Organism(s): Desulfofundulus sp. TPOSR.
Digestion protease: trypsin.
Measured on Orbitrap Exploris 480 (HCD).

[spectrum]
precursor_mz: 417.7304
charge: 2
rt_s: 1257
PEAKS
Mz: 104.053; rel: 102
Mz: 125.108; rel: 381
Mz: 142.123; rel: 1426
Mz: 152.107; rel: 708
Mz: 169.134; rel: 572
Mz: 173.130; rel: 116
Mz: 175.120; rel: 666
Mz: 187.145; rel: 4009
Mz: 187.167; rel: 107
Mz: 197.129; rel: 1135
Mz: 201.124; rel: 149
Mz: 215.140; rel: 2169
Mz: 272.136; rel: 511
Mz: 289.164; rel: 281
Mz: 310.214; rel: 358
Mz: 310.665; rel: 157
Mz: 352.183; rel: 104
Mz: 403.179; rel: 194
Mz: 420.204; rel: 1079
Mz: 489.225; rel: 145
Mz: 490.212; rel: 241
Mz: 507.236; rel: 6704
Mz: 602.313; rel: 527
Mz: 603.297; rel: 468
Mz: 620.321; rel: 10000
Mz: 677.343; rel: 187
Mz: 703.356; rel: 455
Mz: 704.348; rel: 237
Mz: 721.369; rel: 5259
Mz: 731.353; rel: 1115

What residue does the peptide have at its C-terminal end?
Arginine (R).

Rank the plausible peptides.
LTLSMNR
Confidence: 99%
Competing matches: none close

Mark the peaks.
104.05: imm. M, 173.13: LS-CO internal, 175.12: y1, 187.15: a2, 197.13: b2-H2O, 201.12: LS internal, 215.14: b2, 272.14: y2-NH3, 289.16: y2, 310.21: b3-H2O, 310.67: y5++, 352.18: y6-H2O++, 403.18: y3-NH3, 420.20: y3, 489.23: y4-H2O, 490.21: y4-NH3, 507.24: y4, 602.31: y5-H2O, 603.30: y5-NH3, 620.32: y5, 703.36: y6-H2O, 704.35: y6-NH3, 721.37: y6